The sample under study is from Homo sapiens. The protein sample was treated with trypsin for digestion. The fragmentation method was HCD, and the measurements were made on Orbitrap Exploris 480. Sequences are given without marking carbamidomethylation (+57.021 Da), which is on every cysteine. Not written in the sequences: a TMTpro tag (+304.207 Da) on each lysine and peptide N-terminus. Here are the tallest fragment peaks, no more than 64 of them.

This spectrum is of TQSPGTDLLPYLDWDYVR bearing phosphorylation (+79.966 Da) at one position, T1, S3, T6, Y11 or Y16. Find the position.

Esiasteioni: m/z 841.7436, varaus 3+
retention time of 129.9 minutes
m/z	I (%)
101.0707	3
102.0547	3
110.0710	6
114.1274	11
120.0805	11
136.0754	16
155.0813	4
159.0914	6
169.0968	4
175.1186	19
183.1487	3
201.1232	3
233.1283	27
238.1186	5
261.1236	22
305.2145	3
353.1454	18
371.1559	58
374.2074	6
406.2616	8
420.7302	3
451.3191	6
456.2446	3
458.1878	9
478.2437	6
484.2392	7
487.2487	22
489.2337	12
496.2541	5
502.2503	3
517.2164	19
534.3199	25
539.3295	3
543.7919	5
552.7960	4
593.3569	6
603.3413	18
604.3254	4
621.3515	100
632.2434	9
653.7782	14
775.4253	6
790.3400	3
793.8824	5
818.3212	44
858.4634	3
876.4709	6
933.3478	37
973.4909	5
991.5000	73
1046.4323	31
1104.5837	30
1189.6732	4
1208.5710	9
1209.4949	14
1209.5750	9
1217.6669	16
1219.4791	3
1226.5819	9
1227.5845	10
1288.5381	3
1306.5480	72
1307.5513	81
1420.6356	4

It is on Y16, making the peptide TQSPGTDLLPYLDWDY[+79.9663]VR. Supporting ion data: y5 at 818.3212, y6 at 933.3478 and y7 at 1046.4323. Fit: Y16, not Y11. Ion(s) y5 at 818.3212, b7 at 991.5000 and y9 at 1306.5480: match for Y16, no match for T6. b3 at 621.3515, b7 at 991.5000 and y9 at 1306.5480: consistent with Y16, not with S3.

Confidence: very strong
Peak labels: imm(Q) at 101.0707 | imm(Y) at 136.0754 | PG internal at 155.0813 | imm(W) at 159.0914 | y1 at 175.1186 | PY-CO internal at 233.1283 | PY internal at 261.1236 | cleaved tag at 305.2145 | PGTD internal at 371.1559 | LPY internal at 374.2074 | b1 at 406.2616 | PGTDL internal at 484.2392 | PYLD internal at 489.2337 | y3 at 517.2164 | b2 at 534.3199 | a3 at 593.3569 | b3-H2O at 603.3413 | b3-NH3 at 604.3254 | b3 at 621.3515 | y4 at 632.2434 | y9++ at 653.7782 | b5 at 775.4253 | PYLDWD internal at 790.3400 | y5 at 818.3212 | b6-H2O at 858.4634 | b6 at 876.4709 | y6 at 933.3478 | b7-H2O at 973.4909 | b7 at 991.5000 | y7 at 1046.4323 | b8 at 1104.5837 | a9 at 1189.6732 | y8 at 1209.4949 | b9 at 1217.6669 | y9-H2O at 1288.5381 | y9 at 1306.5480 | y9 M+1 at 1307.5513